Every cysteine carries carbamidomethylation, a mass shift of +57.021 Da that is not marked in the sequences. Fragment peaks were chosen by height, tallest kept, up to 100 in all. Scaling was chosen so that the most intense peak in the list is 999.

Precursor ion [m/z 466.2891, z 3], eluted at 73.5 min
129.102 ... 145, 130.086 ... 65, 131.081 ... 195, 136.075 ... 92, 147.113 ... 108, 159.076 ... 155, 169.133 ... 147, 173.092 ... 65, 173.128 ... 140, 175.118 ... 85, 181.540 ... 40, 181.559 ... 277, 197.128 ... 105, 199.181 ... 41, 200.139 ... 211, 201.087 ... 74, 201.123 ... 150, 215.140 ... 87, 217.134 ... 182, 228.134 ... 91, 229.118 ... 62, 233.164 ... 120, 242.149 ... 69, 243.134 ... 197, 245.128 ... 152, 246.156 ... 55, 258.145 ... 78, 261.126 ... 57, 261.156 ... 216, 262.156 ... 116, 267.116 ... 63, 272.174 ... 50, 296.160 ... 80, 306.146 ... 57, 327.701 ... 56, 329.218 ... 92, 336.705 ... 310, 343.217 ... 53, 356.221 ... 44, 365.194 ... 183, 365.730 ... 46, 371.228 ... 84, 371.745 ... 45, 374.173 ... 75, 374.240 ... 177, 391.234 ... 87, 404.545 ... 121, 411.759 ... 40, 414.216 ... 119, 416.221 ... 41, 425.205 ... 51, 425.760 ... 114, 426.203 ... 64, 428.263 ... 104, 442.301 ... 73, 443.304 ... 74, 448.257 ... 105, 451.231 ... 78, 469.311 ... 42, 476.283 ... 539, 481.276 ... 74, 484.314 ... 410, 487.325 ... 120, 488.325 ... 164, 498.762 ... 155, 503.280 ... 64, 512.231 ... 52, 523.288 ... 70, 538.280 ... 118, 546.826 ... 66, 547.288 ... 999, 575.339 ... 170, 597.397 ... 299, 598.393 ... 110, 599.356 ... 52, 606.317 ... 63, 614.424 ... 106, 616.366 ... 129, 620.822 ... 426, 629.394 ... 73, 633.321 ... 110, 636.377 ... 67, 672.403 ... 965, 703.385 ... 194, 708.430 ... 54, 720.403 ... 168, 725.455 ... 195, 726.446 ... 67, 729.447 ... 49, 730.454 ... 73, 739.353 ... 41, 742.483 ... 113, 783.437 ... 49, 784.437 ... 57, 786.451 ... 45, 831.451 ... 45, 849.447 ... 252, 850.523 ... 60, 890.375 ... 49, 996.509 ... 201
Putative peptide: KELLLQPVTISR (confident)
Modifications: none | Molecular formula: C63H113N17O18 | Monoisotopic mass: 1395.8449 Da | Error: +0.4 ppm | Share of listed intensity explained: 26% | Backbone bonds with an ion: 9 of 11 | Termini: one end was not made by the enzyme | Order taken from the database: K1-E2, T9-I10
Fragment matches: 175.118 y1, 245.128 y2-NH3, 258.145 b2, 262.156 y2, 327.701 y6-H2O²⁺, 336.705 y6²⁺, 371.228 b3, 411.759 b7²⁺, 476.283 y4, 484.314 b4, 597.397 b5, 672.403 y6, 708.430 b6-NH3, 725.455 b6, 783.437 y7-NH3

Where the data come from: In terms of species, the sample is from Mus musculus. Sample conditions: strain: immortalized bone-marrow-derived macrophages (iBMDM); material: cells; genotype: wild type; treatment: Pam3CSK4 priming then transfected Kdo2-lipid A (double stimulation); time: 6 h priming then 24 h transfection. Proteins were proteolysed with trypsin. Acquisition: HCD on LTQ Orbitrap Elite.